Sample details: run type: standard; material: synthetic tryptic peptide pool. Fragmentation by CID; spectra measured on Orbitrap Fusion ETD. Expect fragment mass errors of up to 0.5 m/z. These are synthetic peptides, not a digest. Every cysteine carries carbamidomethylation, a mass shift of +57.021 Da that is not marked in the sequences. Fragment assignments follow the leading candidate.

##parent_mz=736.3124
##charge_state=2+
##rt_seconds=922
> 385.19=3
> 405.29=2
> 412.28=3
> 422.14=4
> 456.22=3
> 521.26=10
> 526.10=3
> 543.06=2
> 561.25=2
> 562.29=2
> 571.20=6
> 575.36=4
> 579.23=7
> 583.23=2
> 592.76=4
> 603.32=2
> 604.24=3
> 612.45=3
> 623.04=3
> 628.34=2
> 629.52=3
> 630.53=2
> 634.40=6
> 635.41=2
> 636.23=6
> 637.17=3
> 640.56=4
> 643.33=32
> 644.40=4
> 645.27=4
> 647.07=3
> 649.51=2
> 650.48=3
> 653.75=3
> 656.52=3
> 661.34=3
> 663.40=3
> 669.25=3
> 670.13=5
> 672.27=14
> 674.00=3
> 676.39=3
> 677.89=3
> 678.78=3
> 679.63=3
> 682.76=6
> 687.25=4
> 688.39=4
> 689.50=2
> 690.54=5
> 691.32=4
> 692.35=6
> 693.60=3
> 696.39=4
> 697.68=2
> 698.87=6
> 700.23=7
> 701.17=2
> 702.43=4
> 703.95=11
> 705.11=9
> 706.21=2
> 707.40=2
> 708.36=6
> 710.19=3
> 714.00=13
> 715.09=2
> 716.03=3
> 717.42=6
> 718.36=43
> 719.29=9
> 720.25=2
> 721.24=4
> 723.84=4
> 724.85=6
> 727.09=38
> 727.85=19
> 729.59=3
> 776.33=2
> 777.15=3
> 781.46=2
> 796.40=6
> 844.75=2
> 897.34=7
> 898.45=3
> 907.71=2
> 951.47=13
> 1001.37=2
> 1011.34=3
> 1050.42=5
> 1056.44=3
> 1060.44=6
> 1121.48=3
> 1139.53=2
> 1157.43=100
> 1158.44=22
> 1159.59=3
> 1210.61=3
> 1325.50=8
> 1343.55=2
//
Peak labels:
422.14: y(3) +CDK
521.26: y(4) +V
636.23: y(5) +D
897.34: y(7) +TC
1060.44: y(8) +Y
1157.43: y(9) +P
643.33: y(10)^2 +K
412.28: b(4)
575.36: b(5) +Y
676.39: b(6) +T
951.47: b(8) +CD
1050.42: b(9) +V
1325.50: b(11) +CD
1139.53: y(9)-18
727.09: precursor-18^2
898.45: y(7)+i
1158.44: y(9)+i
Peptide: GEKPYTCDVCDK (0.99)
Monoisotopic mass: 1470.6119 Da; Bond coverage: 9 of 11; Cleavage: one end was not made by the enzyme; Order taken from the database: G1-E2, C10-D11